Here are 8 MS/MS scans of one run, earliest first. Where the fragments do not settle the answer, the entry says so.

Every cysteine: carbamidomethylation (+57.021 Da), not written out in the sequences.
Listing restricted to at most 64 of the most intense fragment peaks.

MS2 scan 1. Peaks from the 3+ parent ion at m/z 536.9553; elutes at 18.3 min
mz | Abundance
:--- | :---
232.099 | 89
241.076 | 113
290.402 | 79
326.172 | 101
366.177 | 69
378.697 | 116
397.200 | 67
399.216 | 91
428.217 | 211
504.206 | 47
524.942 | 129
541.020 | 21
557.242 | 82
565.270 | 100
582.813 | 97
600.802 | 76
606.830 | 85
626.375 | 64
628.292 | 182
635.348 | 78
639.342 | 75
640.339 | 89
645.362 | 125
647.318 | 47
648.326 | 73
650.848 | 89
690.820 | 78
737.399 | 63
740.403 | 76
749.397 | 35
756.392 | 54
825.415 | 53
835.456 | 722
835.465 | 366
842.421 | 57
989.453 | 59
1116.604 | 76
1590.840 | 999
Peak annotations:
- y5, 639.342
- y7 +PV, 835.456
- y13 2+, 740.403
- b11 2+, 606.830
- b4-H2O, 428.217
- b6-H2O, 628.292
- b7-H2O, 756.392
- b7-H2O 2+, 378.697
- internal-PVE, 326.172
ID: ESKTEAKPVEISYK
How sure: 90%

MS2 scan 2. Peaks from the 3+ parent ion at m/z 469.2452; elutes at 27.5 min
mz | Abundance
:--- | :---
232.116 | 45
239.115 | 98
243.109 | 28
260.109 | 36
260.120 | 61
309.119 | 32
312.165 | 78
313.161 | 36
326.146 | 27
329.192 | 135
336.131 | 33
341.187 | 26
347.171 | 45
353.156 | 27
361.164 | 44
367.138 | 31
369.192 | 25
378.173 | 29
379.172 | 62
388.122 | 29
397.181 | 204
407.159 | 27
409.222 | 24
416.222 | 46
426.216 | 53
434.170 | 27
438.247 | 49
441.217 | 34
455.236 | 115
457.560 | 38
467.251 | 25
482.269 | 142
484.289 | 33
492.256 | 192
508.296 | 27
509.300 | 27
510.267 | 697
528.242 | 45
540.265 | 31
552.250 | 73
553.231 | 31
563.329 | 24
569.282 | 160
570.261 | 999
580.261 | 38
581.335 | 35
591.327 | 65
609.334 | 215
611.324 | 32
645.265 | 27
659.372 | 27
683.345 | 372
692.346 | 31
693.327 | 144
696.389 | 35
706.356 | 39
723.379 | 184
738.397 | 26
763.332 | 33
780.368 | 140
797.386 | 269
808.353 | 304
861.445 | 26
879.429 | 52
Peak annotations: none
ID: no peptide assigned

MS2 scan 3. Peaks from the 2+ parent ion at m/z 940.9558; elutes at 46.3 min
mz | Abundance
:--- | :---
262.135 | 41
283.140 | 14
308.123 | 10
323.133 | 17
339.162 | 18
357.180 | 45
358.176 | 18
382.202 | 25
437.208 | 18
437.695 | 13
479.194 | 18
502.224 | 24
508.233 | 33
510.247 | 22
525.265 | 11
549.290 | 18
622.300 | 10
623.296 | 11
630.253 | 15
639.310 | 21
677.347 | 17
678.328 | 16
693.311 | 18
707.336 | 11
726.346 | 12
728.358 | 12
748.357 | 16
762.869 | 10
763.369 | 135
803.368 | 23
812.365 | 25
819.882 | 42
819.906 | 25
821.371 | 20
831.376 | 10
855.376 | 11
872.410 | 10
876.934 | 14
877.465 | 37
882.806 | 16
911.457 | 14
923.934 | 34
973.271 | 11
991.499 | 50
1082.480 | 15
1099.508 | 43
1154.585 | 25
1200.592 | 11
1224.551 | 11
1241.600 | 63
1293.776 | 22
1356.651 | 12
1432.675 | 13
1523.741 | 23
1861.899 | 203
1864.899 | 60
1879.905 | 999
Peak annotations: none
ID: no peptide assigned
Part of the spectrum fits: QLDPANSYNLSQTSVDK [z=2] - b3 357.180, b5 525.265, y5 549.290, b6 639.310, y6 677.347, b7 726.346, y8 877.465, y9 991.499, y11 1241.600, b13 1432.675, y14 1523.741

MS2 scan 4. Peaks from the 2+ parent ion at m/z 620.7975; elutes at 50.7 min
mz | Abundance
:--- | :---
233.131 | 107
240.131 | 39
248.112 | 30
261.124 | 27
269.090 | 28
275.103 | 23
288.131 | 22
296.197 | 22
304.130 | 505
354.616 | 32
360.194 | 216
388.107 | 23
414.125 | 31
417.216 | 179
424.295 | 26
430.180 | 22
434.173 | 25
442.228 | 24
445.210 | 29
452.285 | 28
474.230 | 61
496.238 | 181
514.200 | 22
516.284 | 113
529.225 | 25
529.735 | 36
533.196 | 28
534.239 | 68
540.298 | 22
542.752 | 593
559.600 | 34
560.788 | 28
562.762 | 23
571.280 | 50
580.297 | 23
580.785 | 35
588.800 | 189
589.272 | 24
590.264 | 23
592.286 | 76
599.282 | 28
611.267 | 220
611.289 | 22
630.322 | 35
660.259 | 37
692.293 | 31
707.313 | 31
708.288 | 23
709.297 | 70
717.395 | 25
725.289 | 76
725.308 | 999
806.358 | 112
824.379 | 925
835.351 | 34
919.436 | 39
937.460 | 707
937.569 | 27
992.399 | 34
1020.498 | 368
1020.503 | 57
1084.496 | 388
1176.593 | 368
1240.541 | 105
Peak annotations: none
ID: none found

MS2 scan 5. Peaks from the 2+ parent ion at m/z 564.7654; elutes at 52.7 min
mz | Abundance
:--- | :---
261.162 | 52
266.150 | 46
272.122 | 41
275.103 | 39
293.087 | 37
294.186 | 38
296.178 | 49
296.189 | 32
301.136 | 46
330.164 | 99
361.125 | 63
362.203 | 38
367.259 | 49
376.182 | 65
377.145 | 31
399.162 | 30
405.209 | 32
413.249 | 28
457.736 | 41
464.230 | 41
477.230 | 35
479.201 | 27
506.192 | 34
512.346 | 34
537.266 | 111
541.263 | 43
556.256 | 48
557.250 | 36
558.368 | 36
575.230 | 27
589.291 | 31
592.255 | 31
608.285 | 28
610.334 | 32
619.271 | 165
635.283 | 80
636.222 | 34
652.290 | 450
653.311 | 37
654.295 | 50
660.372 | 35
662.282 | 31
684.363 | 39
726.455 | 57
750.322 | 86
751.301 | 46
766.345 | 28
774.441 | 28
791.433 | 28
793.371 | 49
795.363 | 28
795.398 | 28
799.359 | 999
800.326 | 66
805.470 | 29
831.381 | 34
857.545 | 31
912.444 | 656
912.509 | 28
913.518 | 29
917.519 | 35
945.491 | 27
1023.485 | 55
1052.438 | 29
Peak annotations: none
ID: no peptide assigned

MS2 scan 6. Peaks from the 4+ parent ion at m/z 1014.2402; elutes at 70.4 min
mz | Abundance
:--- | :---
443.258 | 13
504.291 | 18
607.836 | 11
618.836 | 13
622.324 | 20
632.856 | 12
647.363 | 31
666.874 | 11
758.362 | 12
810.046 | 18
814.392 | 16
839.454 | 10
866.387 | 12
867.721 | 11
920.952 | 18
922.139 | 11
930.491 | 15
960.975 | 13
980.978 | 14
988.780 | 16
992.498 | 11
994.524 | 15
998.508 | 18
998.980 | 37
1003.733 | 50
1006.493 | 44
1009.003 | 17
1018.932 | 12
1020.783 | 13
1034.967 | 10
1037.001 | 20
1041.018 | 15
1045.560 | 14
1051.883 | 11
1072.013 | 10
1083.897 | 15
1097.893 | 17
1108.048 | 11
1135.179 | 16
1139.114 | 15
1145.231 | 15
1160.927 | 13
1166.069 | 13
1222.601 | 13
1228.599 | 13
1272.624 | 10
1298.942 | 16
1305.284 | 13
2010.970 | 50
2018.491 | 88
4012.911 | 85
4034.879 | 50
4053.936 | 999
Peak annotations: none
ID: no confident match

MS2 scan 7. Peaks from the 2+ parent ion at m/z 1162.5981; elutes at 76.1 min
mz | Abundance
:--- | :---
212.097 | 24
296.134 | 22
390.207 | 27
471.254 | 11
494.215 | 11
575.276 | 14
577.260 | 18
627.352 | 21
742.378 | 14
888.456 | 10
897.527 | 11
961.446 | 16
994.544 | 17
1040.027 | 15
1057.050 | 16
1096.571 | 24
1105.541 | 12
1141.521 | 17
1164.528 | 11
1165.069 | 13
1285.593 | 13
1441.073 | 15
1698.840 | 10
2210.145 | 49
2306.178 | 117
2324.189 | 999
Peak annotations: none
ID: no reliable match

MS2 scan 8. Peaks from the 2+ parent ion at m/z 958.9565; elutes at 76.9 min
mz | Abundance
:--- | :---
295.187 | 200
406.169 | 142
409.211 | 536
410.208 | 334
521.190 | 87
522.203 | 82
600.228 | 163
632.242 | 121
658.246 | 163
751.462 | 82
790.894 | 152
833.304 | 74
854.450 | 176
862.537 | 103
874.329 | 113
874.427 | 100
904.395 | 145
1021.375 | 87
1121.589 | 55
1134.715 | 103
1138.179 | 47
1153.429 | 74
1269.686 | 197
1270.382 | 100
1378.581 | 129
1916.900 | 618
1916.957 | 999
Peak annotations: none
ID: no confident match

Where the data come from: This sample is of Flavobacterium johnsoniae origin. Experimental condition: medium: CYE medium. The digest was prepared with trypsin. Instrument: timsTOF Pro.